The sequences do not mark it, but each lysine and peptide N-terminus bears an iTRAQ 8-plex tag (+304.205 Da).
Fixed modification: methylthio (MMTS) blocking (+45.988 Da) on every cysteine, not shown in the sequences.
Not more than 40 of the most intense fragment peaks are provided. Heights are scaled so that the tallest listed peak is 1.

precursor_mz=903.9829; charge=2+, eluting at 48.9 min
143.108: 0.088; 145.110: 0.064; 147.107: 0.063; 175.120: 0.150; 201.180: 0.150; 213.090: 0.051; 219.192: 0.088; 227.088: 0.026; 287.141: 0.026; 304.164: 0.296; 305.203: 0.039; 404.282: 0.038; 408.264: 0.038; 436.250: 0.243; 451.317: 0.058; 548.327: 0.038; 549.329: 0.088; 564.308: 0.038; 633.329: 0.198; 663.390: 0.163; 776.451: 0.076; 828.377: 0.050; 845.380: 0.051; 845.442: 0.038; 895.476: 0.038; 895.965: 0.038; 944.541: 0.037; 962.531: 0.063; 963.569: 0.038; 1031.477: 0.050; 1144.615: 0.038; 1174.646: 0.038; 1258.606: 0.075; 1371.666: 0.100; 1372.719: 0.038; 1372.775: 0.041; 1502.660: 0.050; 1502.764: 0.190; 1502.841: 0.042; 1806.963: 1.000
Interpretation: MINLSVPDTIDER
P(correct): 0.99
Modifications: only the fixed ones | Bonds covered: 7 of 12 | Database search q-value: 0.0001 | Precursor neutral mass: 1805.951 Da | Order not fixed by the main ion series: S5-D8, T9-D11
Fragment assignments:
143.108: 0.088 "?"; 145.110: 0.064 "?"; 147.107: 0.063 "?"; 175.120: 0.150 "y1+"; 201.180: 0.150 "?"; 213.090: 0.051 "?"; 219.192: 0.088 "?"; 227.088: 0.026 "?"; 287.141: 0.026 "y2-NH3+"; 304.164: 0.296 "y2+"; 305.203: 0.039 "?"; 404.282: 0.038 "?"; 408.264: 0.038 "a1+"; 436.250: 0.243 "b1+"; 451.317: 0.058 "?"; 548.327: 0.038 "?"; 549.329: 0.088 "b2+"; 564.308: 0.038 "?"; 633.329: 0.198 "y5+"; 663.390: 0.163 "b3+"; 776.451: 0.076 "b4+"; 828.377: 0.050 "y7-NH3+"; 845.380: 0.051 "?"; 845.442: 0.038 "?"; 895.476: 0.038 "prec-NH3++"; 895.965: 0.038 "?"; 944.541: 0.037 "b6-H2O+"; 962.531: 0.063 "?"; 963.569: 0.038 "?"; 1031.477: 0.050 "?"; 1144.615: 0.038 "?"; 1174.646: 0.038 "b8+"; 1258.606: 0.075 "y11+"; 1371.666: 0.100 "?"; 1372.719: 0.038 "?"; 1372.775: 0.041 "?"; 1502.660: 0.050 "?"; 1502.764: 0.190 "?"; 1502.841: 0.042 "?"; 1806.963: 1.000 "prec+"

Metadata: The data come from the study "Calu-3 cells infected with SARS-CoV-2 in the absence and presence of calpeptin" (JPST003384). Derived from Homo sapiens. Conditions of this sample: strain: Calu-3; material: cells. Cleavage enzyme: trypsin. Instrument: TripleTOF 5600.